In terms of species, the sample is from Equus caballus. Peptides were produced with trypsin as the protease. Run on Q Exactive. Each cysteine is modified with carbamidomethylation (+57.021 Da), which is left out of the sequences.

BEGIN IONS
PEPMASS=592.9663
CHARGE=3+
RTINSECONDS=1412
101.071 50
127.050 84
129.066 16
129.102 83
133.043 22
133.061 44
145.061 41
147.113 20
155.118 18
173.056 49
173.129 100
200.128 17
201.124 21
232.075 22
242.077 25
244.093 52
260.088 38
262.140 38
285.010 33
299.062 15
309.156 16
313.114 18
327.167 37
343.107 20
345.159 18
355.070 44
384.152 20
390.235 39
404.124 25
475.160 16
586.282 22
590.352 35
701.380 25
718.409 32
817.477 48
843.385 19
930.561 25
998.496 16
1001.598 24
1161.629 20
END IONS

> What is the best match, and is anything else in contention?
GDSIDQCALVQSIKDK, probability 99%

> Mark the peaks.
- 129.102: y(1)-H2O
- 101.071: imm. Q
- 173.056: b(2)
- 817.477: y(7)
- 145.061: a(2)
- 390.235: y(3)
- 262.140: y(2)
- 260.088: b(3)
- 590.352: y(5)
- 718.409: y(6)
- 404.124: internal DQC
- 930.561: y(8)
- 242.077: b(3)-H2O
- 701.380: y(6)-NH3
- 1001.598: y(9)
- 133.043: imm. C(cam)
- 147.113: y(1)
- 1161.629: y(10)
- 345.159: internal CAL
- 475.160: internal DQCA

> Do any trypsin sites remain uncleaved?
The chain stayed uncut after K14, which makes 1.

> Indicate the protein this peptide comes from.
Collagen alpha-3(VI) chain (COL6A3, A0A5F5PTP6), residues 2477 to 2492.